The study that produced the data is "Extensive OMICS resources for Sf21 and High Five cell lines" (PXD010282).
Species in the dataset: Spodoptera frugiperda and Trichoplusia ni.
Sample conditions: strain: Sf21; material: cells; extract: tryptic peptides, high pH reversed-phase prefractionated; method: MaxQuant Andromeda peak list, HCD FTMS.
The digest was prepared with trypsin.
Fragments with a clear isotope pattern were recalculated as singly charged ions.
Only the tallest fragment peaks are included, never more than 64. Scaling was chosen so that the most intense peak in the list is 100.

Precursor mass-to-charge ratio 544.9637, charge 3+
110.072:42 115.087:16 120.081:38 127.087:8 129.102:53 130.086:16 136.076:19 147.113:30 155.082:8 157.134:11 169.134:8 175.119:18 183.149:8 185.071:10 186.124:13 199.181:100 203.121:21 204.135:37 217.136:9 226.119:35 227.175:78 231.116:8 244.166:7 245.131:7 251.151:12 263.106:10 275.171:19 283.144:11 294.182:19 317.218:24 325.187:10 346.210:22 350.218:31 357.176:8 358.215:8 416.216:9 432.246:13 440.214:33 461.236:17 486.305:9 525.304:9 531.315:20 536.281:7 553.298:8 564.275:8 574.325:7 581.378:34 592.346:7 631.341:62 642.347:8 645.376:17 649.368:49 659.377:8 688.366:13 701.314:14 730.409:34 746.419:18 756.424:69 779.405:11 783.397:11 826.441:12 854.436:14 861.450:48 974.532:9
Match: LVHLEGPMPQVDIGK
Probability correct: 99%
Mods: none; Error: -0.8 ppm; Share of listed intensity explained: 36%; Bonds covered: 11 of 14; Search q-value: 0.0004; Stretches of unproven order: L1-H3, L4-E5
Peak annotations: immonium H 110.072; y1-18 129.102; y1-17 130.086; y1 147.113; y2-18 186.124; y2 204.135; y3 317.218; b6^2 325.187; b3 350.218; y4 432.246; internal PQVD 440.214; y5 531.315; internal PQVDI 553.298; b5 592.346; b6 649.368; y6 659.377; b7 746.419; y7 756.424